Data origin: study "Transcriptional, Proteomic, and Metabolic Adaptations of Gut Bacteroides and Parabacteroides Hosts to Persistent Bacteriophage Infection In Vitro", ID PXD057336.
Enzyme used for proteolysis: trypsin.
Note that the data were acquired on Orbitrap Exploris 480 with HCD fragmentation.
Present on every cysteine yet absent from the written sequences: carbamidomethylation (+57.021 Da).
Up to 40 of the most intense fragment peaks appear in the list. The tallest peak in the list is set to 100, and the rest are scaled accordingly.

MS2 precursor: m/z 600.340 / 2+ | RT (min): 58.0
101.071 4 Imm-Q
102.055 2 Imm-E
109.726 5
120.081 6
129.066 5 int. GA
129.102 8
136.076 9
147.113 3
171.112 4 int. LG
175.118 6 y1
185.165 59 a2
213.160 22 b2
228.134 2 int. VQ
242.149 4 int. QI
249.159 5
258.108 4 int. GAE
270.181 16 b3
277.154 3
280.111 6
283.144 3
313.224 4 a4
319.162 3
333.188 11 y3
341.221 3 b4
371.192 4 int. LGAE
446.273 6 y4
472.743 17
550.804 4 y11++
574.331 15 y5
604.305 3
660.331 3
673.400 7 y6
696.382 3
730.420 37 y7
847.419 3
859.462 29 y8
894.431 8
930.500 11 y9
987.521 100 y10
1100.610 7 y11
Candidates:
- VLGAEGVQIGTR, 0.99
Theoretical neutral mass: 1198.6670 Da
Explained intensity: 81%
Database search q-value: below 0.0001
Neutral mass: 1198.665 Da
Order not fixed by the main ion series: G10-T11